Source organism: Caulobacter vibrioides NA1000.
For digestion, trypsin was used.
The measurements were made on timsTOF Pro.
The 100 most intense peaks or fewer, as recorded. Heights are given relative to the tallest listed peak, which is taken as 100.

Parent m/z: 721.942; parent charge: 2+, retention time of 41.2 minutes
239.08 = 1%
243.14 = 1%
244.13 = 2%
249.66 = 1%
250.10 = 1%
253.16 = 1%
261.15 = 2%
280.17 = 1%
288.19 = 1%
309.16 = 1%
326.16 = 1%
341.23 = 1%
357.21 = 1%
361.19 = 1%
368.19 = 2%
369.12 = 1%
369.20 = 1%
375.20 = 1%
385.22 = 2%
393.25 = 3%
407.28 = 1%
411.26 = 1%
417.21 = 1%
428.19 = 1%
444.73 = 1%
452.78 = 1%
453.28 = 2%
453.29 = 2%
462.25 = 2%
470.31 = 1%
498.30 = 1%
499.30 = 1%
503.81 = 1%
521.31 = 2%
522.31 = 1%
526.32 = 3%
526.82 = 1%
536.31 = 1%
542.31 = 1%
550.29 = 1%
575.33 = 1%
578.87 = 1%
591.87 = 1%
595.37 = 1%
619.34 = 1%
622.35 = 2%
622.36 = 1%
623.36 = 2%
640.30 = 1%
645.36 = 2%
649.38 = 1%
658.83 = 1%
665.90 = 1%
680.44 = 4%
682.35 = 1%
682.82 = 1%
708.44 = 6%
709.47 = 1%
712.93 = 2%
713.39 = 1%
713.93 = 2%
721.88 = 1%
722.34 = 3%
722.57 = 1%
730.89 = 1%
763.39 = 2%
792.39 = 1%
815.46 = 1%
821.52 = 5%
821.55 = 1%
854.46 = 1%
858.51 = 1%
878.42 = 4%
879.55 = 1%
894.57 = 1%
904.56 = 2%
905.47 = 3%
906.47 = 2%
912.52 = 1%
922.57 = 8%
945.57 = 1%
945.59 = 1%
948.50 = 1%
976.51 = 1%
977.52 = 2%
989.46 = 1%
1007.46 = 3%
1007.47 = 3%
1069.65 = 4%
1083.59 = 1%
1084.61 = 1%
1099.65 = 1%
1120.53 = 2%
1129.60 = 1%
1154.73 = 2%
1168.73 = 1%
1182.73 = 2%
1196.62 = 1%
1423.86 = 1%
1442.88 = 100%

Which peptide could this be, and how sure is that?
LRDIPIITFINK [0.99]

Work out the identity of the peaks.
244.13: y(2)-NH3+; 253.16: b(2)-NH3+; 261.15: y(2)+; 357.21: y(3)-NH3+; 368.19: b(3)-NH3+; 375.20: int FIN; 385.22: b(3)+; 411.26: b(7)++; 452.78: b(8)-H2O++; 453.28: b(8)-NH3++; 470.31: a(4)+; 498.30: b(4)+; 499.30: b(4)+ isotope; 521.31: y(4)+; 522.31: y(4)+ isotope; 526.32: b(9)-H2O++; 526.82: b(9)-H2O++ isotope; 591.87: b(10)++; 622.35: y(5)+; 680.44: a(6)+; 708.44: b(6)+; 712.93: prec-H2O++; 821.52: b(7)+; 894.57: a(8)+; 904.56: b(8)-H2O+; 922.57: b(8)+; 945.57: y(8)+; 1069.65: b(9)+; 1154.73: a(10)+; 1182.73: b(10)+; 1442.88: prec+

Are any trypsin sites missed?
1, after R2.

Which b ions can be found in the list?
b3, b4, b6, b7, b8, b9 and b10.